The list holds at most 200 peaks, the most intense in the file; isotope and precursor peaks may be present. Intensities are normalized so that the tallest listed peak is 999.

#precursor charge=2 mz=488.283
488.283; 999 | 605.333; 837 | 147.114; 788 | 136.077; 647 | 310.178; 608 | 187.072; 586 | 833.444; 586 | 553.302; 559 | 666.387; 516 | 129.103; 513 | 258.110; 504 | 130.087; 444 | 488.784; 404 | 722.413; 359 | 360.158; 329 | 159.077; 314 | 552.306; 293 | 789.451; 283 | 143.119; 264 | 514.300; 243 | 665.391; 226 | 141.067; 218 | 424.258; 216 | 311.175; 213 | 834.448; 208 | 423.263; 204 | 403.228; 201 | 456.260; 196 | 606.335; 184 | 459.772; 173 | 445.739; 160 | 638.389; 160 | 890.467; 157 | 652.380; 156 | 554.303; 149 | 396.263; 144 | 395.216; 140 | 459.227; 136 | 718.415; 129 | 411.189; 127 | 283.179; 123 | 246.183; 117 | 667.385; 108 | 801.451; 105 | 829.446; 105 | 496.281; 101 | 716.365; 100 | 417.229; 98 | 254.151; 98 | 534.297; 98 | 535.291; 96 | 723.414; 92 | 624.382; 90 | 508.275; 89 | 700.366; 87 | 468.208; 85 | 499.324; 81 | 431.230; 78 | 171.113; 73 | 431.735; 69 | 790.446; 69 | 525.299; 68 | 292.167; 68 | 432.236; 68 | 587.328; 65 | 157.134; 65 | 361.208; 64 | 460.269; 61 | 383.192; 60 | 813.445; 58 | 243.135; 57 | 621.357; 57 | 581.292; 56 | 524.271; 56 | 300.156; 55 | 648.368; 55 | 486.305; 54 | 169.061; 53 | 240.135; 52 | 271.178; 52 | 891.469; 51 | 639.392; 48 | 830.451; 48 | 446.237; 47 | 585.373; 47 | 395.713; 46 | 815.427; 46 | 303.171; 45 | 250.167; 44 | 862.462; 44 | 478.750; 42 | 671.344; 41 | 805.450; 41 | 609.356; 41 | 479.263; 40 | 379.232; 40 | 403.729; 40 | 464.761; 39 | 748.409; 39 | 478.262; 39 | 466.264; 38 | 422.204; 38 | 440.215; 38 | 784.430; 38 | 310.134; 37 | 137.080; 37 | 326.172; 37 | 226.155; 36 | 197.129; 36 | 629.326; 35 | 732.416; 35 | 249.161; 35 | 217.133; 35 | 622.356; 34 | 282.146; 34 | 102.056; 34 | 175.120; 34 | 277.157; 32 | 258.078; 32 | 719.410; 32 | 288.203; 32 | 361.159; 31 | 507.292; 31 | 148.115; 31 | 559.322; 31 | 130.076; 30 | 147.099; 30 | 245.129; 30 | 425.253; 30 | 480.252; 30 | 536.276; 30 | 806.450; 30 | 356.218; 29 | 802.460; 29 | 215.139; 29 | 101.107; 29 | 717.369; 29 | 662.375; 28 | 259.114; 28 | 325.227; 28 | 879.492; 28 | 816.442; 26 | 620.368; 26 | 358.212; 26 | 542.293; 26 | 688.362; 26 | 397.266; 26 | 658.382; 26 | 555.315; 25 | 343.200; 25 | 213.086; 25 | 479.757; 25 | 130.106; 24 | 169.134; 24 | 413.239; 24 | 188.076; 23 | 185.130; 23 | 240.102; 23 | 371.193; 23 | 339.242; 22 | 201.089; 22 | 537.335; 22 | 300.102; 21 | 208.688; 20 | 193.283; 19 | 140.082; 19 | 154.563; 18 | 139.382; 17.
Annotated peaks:
  147.114 y1 +K
  310.178 y2 +Y
  423.263 y3 +I
  552.306 y4 +E
  665.391 y5 +L
  722.413 y6 +G
  805.450 y7 +T[-18.0106]
  403.228 y7^2+
  459.772 y8^2+ +L
  171.113 b2 +GL
  254.151 b3 +T[-18.0106]
  311.175 b4 +G
  424.258 b5 +L
  553.302 b6 +E
  666.387 b7 +I
  829.446 b8 +Y
  129.103 y1-H2O
  130.087 y1-NH3
  292.167 y2-H2O
  534.297 y4-H2O
  535.291 b6-H2O
  143.119 a2
  226.155 a3
  283.179 a4
  396.263 a5
  638.389 a7
  801.451 a8
  488.283 precursor^2+
  141.067 int. T[-18.0106]G
  169.134 int. LT[-18.0106]-CO
  197.129 int. LT[-18.0106]
  215.139 int. LE-CO
  243.135 int. LE
  249.161 int. IY-CO
  277.157 int. IY
  282.146 int. GLE-H2O
  300.156 int. GLE
  356.218 int. LEI
  383.192 int. T[-18.0106]GLE
  413.239 int. GLEI
  101.107 imm(K)
  102.056 imm(E)
  136.077 imm(Y)
  130.106 y1-H2O iso1
  137.080 imm(Y) iso1
  148.115 y1 iso1
  397.266 a5 iso1
  403.729 y7^2+ iso1
  460.269 y8^2+ iso1
  488.784 precursor^2+ iso1
  554.303 b6 iso1
  639.392 a7 iso1
  667.385 b7 iso1
  723.414 y6 iso1
  802.460 a8 iso1
  806.450 y7 iso1
  830.451 b8 iso1
Sequence: GLT[-18.0106]GLEIYK
P(correct): 0.90
Mods: dehydration on T3
Elemental formula: C46H74N10O13
Bond coverage: 8 of 8
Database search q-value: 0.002
Protein: CO dehydrogenase/acetyl-CoA synthase delta subunit, TIM barrel (DEACI_1303, A0A8S0VXF1)
Location: 2-10
Observed mass: 974.551 Da

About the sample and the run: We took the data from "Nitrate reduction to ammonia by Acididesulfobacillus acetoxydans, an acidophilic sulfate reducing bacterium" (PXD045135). Sample species: Acididesulfobacillus acetoxydans. Experimental condition: strain: DSM 29876; material: cells; medium: anoxic basal medium with glycerol and yeast extract; time: mid-exponential phase; treatment: nitrate as electron acceptor (20 mM nitrate). The protease used was trypsin. Fragmentation by HCD; spectra measured on Orbitrap Exploris 480.